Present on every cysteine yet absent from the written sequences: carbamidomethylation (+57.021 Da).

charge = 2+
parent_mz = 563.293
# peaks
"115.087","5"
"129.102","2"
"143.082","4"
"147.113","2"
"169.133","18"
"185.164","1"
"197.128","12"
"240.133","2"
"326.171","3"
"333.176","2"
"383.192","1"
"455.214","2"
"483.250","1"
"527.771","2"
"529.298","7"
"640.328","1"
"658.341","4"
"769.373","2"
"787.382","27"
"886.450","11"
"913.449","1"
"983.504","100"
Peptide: AAPVEEPVGEK
Posterior probability: 99%
Other possibilities: none
PTMs: none
Theoretical neutral mass: 1124.5714 Da
Explained intensity: 99%
Bonds covered: 8 of 10
Stretches of unproven order: P7-V8, G9-E10
Explained peaks: a2 (115.087), y1-H2O (129.102), b2 (143.082), y1 (147.113), PV-CO internal (169.133), PV internal (197.128), b3 (240.133), PVE internal (326.171), y3 (333.176), EPVG internal (383.192), PVEE internal (455.214), y9-H2O++ (483.250), y10++ (527.771), y5 (529.298), y6-H2O (640.328), y6 (658.341), y7-H2O (769.373), y7 (787.382), y8 (886.450), y9 (983.504)

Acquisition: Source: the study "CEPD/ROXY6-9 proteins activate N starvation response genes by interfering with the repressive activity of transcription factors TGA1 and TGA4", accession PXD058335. organism=Arabidopsis thaliana. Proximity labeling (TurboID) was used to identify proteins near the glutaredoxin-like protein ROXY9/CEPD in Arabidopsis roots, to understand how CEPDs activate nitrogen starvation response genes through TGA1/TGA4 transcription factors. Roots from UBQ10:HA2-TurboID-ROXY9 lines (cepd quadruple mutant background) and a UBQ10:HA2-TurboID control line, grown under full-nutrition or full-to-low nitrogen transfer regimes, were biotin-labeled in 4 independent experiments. Experimental condition: strain: Col-0; material: root; treatment: biotin 150 µM, 1 h; extract: streptavidin pull-down of biotinylated proteins. The digest was prepared with trypsin. The mass spectrometer used for acquisition was Q Exactive HF. Fragments with a clear isotope pattern were recalculated as singly charged ions.